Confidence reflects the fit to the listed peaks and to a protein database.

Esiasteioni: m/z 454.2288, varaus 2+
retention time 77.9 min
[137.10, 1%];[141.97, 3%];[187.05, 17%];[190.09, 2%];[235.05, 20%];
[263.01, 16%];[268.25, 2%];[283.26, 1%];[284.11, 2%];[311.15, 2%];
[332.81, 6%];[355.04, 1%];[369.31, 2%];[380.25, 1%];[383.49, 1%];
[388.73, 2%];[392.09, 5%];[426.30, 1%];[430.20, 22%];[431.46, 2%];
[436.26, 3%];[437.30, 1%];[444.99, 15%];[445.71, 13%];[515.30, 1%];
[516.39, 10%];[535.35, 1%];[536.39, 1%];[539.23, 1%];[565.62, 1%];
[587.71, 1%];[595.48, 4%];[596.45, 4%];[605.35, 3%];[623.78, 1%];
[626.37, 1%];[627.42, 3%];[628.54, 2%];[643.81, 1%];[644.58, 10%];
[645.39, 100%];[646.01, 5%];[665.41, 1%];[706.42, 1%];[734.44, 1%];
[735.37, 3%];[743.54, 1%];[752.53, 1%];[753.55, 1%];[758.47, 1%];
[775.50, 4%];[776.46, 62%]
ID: MMEFTIK(+8)
ID confidence: firm, 99%
Runners-up: n/a
Error: -0.4 ppm
Backbone bonds with an ion: 4 of 6
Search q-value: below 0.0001
Order taken from the database: T5-K7
Ions assigned: 235.05 is a2 | 263.01 is b2 | 369.31 is y3 | 392.09 is b3 | 444.99 is prec-H2O^2 | 516.39 is y4 | 627.42 is y5-H2O | 645.39 is y5 | 735.37 is b6-H2O | 776.46 is y6

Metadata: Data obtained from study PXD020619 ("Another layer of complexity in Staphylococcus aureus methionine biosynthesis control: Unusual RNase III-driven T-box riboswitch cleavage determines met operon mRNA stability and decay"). Origin (species): Staphylococcus aureus subsp. aureus str. Newman. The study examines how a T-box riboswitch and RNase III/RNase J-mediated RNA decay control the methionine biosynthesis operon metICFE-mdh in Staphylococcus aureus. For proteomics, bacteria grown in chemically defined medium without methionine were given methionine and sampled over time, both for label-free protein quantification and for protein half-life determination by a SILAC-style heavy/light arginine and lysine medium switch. Peptides were generated by digestion with trypsin. Fragmentation type: CID. Low-resolution MS/MS; allow 0.5 m/z on fragment masses.